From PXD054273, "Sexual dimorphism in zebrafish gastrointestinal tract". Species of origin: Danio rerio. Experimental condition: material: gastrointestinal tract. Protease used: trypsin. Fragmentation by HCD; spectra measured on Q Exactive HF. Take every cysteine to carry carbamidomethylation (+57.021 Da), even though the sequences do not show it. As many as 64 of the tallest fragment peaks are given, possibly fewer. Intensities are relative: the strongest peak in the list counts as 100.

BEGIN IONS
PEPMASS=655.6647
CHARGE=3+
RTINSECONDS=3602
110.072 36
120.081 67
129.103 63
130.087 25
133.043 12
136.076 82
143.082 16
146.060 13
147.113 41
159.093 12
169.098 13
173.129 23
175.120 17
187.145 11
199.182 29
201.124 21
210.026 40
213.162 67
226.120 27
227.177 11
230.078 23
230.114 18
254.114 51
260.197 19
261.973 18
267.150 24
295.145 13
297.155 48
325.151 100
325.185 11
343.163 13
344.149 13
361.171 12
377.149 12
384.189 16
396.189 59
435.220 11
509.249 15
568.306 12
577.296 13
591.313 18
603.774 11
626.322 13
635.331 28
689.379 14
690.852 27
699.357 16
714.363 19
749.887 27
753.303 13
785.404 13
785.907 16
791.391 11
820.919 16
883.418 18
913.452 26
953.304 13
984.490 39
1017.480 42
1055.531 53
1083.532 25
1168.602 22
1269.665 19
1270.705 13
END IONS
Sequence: (-17.03)-QAAAAATQTIAAAQHAASSNK, probability 99%
PTMs: cyclisation to pyroglutamate on the N-terminus
Formula: C81H133N27O30
Explained intensity: 51%
Bond coverage: 14 of 20
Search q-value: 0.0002
Order taken from the database: Q1-A3, A13-Q14, S18-N20
Annotation: 325.151 b(4) | 129.103 y(1)-H2O | 396.189 b(5) | 1055.531 y(11) | 254.114 b(3) | 297.155 a(4) | 147.113 y(1) | 984.490 y(10) | 110.072 imm. H | 635.331 y(13)²⁺ | 226.120 a(3) | 690.852 y(14)-NH3²⁺ | 749.887 y(15)²⁺ | 913.452 y(9) | 130.087 y(1)-NH3 | 1168.602 y(12) | 714.363 y(7) | 1269.665 y(13) | 230.114 TQ internal | 699.357 y(14)²⁺ | 785.907 y(16)²⁺ M+1 | 820.919 y(17)²⁺ | 143.082 AA internal | 577.296 y(6) | 626.322 y(13)-H2O²⁺ | 785.404 y(16)²⁺ | 435.220 y(4)